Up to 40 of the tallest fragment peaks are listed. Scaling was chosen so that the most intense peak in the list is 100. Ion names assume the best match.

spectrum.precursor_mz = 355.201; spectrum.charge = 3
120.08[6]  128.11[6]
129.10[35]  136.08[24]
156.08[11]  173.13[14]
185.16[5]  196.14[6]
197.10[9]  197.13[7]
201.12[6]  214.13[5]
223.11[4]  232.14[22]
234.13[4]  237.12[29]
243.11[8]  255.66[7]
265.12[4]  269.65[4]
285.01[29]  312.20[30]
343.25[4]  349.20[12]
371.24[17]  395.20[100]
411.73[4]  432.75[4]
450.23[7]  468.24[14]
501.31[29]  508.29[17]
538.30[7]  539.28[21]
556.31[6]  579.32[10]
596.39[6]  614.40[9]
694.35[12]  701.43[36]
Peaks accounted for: 395.20 -> y3, 136.08 -> imm(Y), 539.28 -> b5-NH3, 508.29 -> y4, 468.24 -> b4-NH3, 349.20 -> precursor-H2O(3+), 694.35 -> y6, 579.32 -> y5, 538.30 -> b5-H2O, 556.31 -> b5, 214.13 -> int(GR), 411.73 -> y7(2+), 269.65 -> b5-H2O(2+), 234.13 -> b4-H2O(2+)
Best candidate: QIKDAIGRY, firm
Formula: C47H78N14O14
Monoisotopic mass: 1062.5822 Da
Bonds covered: 5 of 8
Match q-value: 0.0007
From protein: Threonine--tRNA ligase 1, cytoplasmic (TARS1, P26639)
Residues: 547-555
Protein's organism: Homo sapiens
Measured neutral mass: 1062.581 Da

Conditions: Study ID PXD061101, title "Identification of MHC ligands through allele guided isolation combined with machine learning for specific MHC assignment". Sample origin: Homo sapiens. Measurement was carried out with no protease digestion. Peptides were fragmented with HCD and the spectra were recorded on Q Exactive.